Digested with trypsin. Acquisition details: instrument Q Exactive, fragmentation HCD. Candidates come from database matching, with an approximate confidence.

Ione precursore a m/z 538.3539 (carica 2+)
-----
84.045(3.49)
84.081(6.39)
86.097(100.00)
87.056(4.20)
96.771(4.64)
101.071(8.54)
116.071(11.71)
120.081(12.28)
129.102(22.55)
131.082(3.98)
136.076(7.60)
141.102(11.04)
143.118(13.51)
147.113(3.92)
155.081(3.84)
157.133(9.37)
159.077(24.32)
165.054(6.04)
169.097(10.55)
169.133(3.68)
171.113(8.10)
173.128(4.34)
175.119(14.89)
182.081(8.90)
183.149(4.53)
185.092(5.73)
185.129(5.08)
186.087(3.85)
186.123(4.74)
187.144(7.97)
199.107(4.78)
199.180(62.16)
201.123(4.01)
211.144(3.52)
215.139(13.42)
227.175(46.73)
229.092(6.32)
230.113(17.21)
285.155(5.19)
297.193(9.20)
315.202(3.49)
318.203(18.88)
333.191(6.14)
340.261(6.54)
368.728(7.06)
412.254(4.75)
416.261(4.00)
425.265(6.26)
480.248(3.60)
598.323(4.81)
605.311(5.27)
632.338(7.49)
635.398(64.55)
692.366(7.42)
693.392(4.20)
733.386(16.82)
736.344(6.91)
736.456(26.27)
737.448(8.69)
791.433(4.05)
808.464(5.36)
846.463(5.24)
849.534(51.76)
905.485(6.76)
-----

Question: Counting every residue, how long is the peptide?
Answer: 9 residues.

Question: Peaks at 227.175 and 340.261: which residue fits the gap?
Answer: The peaks are 113.086 apart, matching leucine or isoleucine (L/I) with residue mass 113.084.

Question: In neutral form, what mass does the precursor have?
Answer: 1074.693 Da = 2 × (m/z − 1.00728).

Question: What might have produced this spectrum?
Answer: LILTPIIHR (95%)

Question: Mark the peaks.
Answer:
175.119 → y1
425.265 → y3
635.398 → y5
318.203 → y5 2+
736.456 → y6
368.728 → y6 2+
849.534 → y7
227.175 → b2
340.261 → b3
416.261 → y7-H2O 2+
199.180 → a2
171.113 → internal TP-CO
183.149 → internal PI-CO
187.144 → internal LT-CO
199.107 → internal TP
211.144 → internal PI
215.139 → internal LT
86.097 → imm(L/I)

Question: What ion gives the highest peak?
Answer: Peak m/z 86.097 -> imm(L/I): the immonium ion of leucine or isoleucine.